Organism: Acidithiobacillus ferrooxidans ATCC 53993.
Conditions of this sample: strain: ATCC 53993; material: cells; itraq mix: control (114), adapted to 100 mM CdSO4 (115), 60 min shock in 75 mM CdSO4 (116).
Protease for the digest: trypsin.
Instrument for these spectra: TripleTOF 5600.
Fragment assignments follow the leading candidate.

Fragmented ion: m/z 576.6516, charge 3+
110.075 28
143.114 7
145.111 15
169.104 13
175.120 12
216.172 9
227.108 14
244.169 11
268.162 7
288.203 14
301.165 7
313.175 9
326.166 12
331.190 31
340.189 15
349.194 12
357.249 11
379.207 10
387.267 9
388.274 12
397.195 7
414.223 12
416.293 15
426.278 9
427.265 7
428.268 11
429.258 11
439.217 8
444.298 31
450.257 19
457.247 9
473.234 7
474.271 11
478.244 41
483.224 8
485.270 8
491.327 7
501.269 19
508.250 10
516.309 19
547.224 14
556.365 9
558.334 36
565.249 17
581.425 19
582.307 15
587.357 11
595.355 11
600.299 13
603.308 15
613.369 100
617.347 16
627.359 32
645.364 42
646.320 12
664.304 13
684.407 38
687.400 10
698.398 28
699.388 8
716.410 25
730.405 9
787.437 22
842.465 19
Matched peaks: y1 = 175.12 | y3 = 387.27 | y4 = 516.31 | y5 = 613.37 | b3 = 444.30 | b4 = 558.33 | b5 = 645.36 | b6 = 716.41 | b7 = 787.44 | y5-H2O = 595.36 | b3-H2O = 426.28 | b5-H2O = 627.36 | b6-H2O = 698.40 | b6-NH3 = 699.39 | a3 = 416.29
Leading candidate: [+144.1021]-VSINSAAVNDPELVR [very high, 99%]
Modifications: an iTRAQ 4-plex tag on the N-terminus | Theoretical neutral mass: 1726.9335 Da | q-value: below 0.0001